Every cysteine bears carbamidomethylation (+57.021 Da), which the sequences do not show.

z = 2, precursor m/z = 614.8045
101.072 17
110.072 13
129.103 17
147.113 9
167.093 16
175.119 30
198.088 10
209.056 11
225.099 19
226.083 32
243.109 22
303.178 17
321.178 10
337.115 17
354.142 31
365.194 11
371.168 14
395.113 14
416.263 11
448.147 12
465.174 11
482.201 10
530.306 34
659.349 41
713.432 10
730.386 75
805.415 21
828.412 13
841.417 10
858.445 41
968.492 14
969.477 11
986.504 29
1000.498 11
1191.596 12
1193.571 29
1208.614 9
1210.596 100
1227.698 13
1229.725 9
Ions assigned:
175.119  y1 +R
303.178  y2 +Q
416.263  y3 +L
530.306  y4 +N
659.349  y5 +E
730.386  y6 +A
858.445  y7 +Q
986.504  y8 +Q
243.109  b2 +QN
371.168  b3 +Q
841.417  y7-NH3
968.492  y8-H2O
969.477  y8-NH3
225.099  b2-H2O
226.083  b2-NH3
354.142  b3-NH3
482.201  b4-NH3
101.072  a1
Interpretation: QNQQAENLQR
Estimated confidence: near certain
Mods: none
Monoisotopic mass: 1227.5956 Da
Mass error: -0.9 ppm
Bond coverage: 8 of 9
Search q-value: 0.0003
Observed mass: 1227.594 Da
Order not shown by the fragments: Q1-N2

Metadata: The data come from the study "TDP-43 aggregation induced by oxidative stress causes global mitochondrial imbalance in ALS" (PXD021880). organism=Mus musculus. The proteins were cleaved with trypsin. The data come from Q Exactive HF. The software merged each recognised isotope cluster into one peak at charge 1.